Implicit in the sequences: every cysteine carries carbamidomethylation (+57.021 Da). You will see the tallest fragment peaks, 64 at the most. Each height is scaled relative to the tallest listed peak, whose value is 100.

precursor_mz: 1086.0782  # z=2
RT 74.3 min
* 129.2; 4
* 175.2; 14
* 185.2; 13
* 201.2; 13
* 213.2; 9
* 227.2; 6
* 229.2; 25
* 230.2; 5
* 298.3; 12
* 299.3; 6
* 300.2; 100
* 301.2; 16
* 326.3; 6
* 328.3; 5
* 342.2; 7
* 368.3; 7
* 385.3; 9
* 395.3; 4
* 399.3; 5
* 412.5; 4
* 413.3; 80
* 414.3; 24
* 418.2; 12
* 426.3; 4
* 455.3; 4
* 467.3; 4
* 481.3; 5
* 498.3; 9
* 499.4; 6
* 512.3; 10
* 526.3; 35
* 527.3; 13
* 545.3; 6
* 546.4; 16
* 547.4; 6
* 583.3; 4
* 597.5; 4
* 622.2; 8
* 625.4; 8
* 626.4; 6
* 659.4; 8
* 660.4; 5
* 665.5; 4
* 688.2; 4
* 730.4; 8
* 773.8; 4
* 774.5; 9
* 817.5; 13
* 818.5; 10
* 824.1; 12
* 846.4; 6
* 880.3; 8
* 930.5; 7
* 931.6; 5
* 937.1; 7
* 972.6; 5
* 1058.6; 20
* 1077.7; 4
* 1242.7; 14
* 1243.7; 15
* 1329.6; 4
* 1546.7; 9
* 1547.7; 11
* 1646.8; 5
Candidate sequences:
1. DIALLVGCSPSQISAIKNER [confident, 99%]
Elemental formula: C92H159N27O31S
Calculated monoisotopic mass: 2170.1416 Da
Intensity explained: 65%
Cleavages seen: 15 of 19
From protein: Putative transcriptional regulator (SPN3US_0101, G5DEJ4)
Location: 35-54
Protein's organism: Salmonella phage
Peak identities: y1 175.2; a2 201.2; b2 229.2; b3 300.2; a4 385.3; b4-H2O 395.3; b4 413.3; b4 M+1 414.3; y3 418.2; a5 498.3; b5 526.3; b5 M+1 527.3; y4 546.4; y4 M+1 547.4; a6 597.5; y11++ 622.2; b6 625.4; y5 659.4; y6 730.4; y7 817.5; y16++ 880.3; y8 930.5; y8 M+1 931.6; y9 1058.6; y11 1242.7; y12 1329.6; y14 1546.7

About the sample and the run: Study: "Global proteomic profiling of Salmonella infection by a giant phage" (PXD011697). The specimen is from Salmonella phage SPN3US. Cleavage enzyme: trypsin. The data come from Orbitrap Fusion Lumos. Expect fragment mass errors of up to 0.5 m/z.